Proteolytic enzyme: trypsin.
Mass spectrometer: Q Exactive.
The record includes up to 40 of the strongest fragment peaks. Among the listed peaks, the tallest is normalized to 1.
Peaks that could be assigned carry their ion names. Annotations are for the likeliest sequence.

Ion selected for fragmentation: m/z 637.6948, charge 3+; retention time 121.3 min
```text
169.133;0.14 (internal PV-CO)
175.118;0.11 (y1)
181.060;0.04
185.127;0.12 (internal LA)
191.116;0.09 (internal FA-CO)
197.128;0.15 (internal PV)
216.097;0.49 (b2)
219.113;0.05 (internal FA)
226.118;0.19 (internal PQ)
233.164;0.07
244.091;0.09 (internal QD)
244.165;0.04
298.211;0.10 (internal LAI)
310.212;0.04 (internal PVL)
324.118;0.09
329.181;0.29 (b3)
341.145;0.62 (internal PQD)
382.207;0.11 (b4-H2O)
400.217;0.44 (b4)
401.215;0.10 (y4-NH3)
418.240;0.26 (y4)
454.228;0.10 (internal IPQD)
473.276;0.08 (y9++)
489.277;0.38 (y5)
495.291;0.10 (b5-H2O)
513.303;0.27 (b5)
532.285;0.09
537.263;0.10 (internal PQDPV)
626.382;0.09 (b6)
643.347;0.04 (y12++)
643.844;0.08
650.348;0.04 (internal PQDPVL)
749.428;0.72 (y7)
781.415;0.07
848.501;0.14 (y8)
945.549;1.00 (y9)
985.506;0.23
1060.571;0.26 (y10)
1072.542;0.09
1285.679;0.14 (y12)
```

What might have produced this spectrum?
{"SQLAIIPQDPVLFAGSVR": 0.99}